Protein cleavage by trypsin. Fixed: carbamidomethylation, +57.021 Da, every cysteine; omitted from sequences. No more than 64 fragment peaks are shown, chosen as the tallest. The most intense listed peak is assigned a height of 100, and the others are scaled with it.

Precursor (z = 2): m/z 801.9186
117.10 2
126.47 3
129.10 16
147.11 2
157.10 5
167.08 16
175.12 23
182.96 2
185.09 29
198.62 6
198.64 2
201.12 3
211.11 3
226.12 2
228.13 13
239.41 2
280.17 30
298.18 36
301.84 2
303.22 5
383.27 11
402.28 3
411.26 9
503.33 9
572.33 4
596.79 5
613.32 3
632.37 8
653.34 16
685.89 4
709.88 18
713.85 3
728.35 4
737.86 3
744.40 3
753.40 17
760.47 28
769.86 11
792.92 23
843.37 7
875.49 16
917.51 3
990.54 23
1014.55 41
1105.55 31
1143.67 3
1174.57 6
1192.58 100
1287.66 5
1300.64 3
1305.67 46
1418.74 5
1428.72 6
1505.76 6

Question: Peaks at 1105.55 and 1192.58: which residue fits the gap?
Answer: The two peaks differ by 87.03; this matches serine (S), residue mass 87.03.

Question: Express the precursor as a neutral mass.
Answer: Taking the proton mass 1.00728 off the m/z and then multiplying by 2 gives 1601.823 Da.

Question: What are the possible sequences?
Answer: PSILSDDDKETVKR
Match probability: 0.99

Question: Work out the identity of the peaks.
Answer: 157.10 = a2 | 167.08 = b2-H2O | 175.12 = y1 | 185.09 = b2 | 201.12 = SI internal | 280.17 = b3-H2O | 298.18 = b3 | 303.22 = y2 | 383.27 = a4 | 402.28 = y3 | 411.26 = b4 | 503.33 = y4 | 596.79 = y10++ | 613.32 = b6 | 632.37 = y5 | 653.34 = y11++ | 709.88 = y12++ | 728.35 = b7 | 744.40 = y13-H2O++ | 753.40 = y13++ | 760.47 = y6 | 792.92 = prec-H2O++ | 843.37 = b8 | 875.49 = y7 | 1105.55 = y9 | 1174.57 = y10-H2O | 1192.58 = y10 | 1287.66 = y11-H2O | 1300.64 = b12 | 1305.67 = y11 | 1418.74 = y12 | 1428.72 = b13

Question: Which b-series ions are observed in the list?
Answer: b2, b3, b4, b6, b7, b8, b12 and b13.

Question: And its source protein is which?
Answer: Uncharacterized protein (SMACR_05207, A0A8S8ZTU8), residues 2 to 15.